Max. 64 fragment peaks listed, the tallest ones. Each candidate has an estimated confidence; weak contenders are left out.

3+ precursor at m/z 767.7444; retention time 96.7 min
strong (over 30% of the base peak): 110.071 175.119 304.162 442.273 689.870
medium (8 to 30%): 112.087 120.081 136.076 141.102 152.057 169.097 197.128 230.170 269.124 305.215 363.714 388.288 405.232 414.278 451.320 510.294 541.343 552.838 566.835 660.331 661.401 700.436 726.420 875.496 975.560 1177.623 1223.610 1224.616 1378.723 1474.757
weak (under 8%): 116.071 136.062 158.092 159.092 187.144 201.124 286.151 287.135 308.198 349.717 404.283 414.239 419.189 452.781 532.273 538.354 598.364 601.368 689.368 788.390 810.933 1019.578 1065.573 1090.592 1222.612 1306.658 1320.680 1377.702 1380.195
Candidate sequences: {"(tmtpro)-HVGQTPAESDFQVLEIAR": "confident, 99%"}
PTMs: a TMTpro tag on the N-terminus; Chemical formula: C95[13C]7H162N26[15N]2O32; Error: +1.2 ppm; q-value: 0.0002; Protein match: FERM, ARHGEF and pleckstrin domain-containing protein 2 (FARP2, O94887); Residues: 207-224; Protein's organism: Homo sapiens; Observed mass: 2300.211 Da; Residues the ladder does not order: F11-Q12, L14-A17
Ions assigned:
110.07: H immonium
112.09: R-NH3 immonium
120.08: F immonium
158.09: y1-NH3
175.12: y1
269.12: int(GQT-H2O)
287.14: int(GQT)
305.22: tag ion
363.71: b4²⁺
405.23: b5-H2O²⁺
414.24: b5²⁺
414.28: a1
442.27: b1
541.34: b2
598.36: b3
601.37: y5
700.44: y6
726.42: b4
975.56: y8
1090.59: y9
1177.62: y10
1306.66: y11
1377.70: y12
1474.76: y13

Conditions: Organism(s): Homo sapiens. Enzymatic digestion was performed using trypsin. Tandem mass spectra were obtained on Orbitrap Exploris 480 by means of HCD fragmentation.